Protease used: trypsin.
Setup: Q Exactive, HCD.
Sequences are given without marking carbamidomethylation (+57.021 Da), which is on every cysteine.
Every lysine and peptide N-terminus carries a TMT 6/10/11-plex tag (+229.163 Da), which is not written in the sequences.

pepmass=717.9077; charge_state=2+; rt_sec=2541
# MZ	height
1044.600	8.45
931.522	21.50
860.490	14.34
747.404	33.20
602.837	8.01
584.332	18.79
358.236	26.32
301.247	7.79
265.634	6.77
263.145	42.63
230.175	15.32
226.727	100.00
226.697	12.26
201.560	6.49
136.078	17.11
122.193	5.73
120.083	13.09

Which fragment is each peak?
{"263.145": "y2 +PF", "358.236": "b1 +Q", "584.332": "b3 +PE", "747.404": "b4 +Y", "860.490": "b5 +L", "931.522": "b6 +A", "1044.600": "b7 +I", "120.083": "Imm-F", "136.078": "Imm-Y", "230.175": "whole tag"}

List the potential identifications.
QPEYLAIQPF [very high, 99%]

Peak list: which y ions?
y2.

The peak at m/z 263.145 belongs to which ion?
m/z 263.145 corresponds to y2, i.e. the last 2 residues (PF), charge 1+.

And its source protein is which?
Glutathione S-transferase F10 (GSTF10, P42761), residues 41 to 50 (not unique: other genes encoding it, 1).

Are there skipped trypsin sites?
No, none.